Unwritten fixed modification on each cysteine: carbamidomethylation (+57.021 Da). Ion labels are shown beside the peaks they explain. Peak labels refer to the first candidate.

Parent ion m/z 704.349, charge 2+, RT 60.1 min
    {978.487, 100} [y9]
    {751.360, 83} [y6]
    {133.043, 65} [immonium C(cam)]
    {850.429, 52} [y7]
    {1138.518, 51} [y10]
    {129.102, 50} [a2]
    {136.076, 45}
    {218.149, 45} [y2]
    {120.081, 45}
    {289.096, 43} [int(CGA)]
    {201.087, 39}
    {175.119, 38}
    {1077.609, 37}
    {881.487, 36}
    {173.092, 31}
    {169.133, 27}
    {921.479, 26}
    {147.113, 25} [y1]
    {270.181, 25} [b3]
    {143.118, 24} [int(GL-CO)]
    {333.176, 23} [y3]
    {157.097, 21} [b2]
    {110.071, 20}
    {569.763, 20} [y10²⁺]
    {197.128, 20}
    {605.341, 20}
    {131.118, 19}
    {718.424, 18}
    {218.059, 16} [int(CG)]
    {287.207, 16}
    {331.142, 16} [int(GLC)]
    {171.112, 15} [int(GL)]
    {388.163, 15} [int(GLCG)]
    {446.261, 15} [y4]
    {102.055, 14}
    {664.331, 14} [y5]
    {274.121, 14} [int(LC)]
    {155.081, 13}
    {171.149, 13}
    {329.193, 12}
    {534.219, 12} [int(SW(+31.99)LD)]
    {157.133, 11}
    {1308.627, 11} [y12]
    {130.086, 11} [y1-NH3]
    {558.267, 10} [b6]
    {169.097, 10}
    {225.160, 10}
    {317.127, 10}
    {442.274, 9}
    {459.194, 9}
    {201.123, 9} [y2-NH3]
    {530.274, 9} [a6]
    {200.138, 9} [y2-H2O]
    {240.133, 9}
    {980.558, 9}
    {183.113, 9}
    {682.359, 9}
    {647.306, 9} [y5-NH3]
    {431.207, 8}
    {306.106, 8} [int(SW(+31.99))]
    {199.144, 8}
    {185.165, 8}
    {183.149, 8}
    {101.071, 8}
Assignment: VGLCGAVSW(+31.99)LDAK
Certainty: 90%
Modifications: dioxidation on W9
Theoretical neutral mass: 1406.6864 Da
Observed mass: 1406.683 Da
Order not fixed by the main ion series: G5-A6

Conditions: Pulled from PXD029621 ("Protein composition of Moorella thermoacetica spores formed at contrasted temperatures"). Biological source: Moorella thermoacetica ATCC 39073. Experimental condition: strain: ATCC 39073; material: spores; treatment: sporulation at 55 °C; medium: meat liver agar; extract: total spore protein extract. The digesting enzyme was trypsin. Run on Exactive Plus, fragmented with HCD.